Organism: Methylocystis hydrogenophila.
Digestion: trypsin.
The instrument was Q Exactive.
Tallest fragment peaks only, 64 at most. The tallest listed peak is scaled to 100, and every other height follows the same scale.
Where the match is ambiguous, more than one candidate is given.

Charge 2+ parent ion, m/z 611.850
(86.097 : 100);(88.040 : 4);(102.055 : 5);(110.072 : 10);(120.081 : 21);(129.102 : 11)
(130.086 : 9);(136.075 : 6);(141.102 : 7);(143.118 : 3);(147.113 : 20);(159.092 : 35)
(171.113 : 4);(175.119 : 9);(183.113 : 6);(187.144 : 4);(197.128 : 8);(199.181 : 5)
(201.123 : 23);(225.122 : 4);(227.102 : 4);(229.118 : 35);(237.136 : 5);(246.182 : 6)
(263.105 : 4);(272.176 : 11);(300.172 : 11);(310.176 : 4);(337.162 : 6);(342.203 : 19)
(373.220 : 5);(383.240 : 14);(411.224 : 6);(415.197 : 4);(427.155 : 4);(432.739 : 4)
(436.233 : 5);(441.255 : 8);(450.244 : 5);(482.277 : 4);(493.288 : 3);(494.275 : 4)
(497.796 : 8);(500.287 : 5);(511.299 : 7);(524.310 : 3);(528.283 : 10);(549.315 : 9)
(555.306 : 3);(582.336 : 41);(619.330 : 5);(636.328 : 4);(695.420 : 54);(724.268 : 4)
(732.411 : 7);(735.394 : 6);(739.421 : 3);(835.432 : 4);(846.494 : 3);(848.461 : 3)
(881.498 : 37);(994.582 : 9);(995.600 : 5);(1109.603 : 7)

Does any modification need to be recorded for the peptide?
No, none to report.

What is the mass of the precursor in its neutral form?
Computed: 1221.685 Da. Method: (m/z − 1.00728) × 2.

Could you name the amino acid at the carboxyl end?
K, that is, lysine.

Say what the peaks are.
L/I immonium 86.10
D immonium 88.04
H immonium 110.07
y1-H2O 129.10
y1-NH3 130.09
y1 147.11
W immonium 159.09
a2 201.12
b2 229.12
int HV 237.14
y2 246.18
int LW-CO 272.18
int LW 300.17
int AQH 337.16
b3 342.20
y3 383.24
int DLW 415.20
y7-NH3(2+) 432.74
int AQHV 436.23
y7(2+) 441.26
int LAQH 450.24
y4-H2O 493.29
y4-NH3 494.28
y8(2+) 497.80
a4 500.29
y4 511.30
b4 528.28
y9(2+) 555.31
y5 582.34
y6 695.42
y7 881.50
y8 994.58
y9 1109.60

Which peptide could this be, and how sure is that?
LDLWLAQHVK, 0.99